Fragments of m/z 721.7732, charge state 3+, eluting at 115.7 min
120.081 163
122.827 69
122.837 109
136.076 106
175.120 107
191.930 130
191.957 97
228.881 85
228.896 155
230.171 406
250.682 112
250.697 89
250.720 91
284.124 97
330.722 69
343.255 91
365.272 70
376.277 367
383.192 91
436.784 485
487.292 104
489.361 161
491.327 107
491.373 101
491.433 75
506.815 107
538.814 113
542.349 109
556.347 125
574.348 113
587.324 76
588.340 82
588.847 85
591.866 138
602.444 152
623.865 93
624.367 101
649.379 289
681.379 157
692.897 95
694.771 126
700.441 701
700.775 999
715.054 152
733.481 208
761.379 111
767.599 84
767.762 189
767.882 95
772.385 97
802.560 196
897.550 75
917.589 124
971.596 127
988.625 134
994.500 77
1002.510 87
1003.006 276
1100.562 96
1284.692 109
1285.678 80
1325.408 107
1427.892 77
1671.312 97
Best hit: [TMT6plex]-K[TMT6plex]GIDM[Oxidation]GVAN[Deamidated]SILIK[TMT6plex]
Confidence in the match: secure, 99%
Modified residues: a TMT 6/10/11-plex tag on the N-terminus, a TMT 6/10/11-plex tag on K1, oxidation on M5, deamidation on N9 and a TMT 6/10/11-plex tag on K14
Chemical formula: C88[13C]12H174N19[15N]3O27S
Theoretical neutral mass: 2162.2953 Da
Error: +1.1 ppm
Intensity explained: 46%
Precursor neutral mass: 2162.298 Da
Residues whose order the peaks leave open: K1-D4, M5-G6, S10-I11
Labelled peaks: intact tag 230.171; y1 376.277; b4++ 436.784; y2 489.361; b6++ 538.814; b7++ 588.340; b7++ isotope 588.847; y3 602.444; b8++ 623.865; b8++ isotope 624.367; b9++ 681.379; precursor-CH4SO+++ 700.441; precursor-CH4SO+++ isotope 700.775; y5 802.560; y6 917.589; y7-NH3 971.596; y7 988.625

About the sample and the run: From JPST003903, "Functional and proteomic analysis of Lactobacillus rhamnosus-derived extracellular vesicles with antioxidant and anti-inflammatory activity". The biological source of the sample is Lacticaseibacillus rhamnosus. Experimental condition: strain: BS-Pro-8 (KCTC 15876BP); material: bacterial vesicles (extracellular vesicles and cell-derived vesicles, pooled); method: TMT 6-plex, nano-LC C18, Orbitrap Exploris 480; tmt channels: extracellular vesicles and cell-derived vesicles. Protease used: trypsin. MS/MS fragmentation: HCD.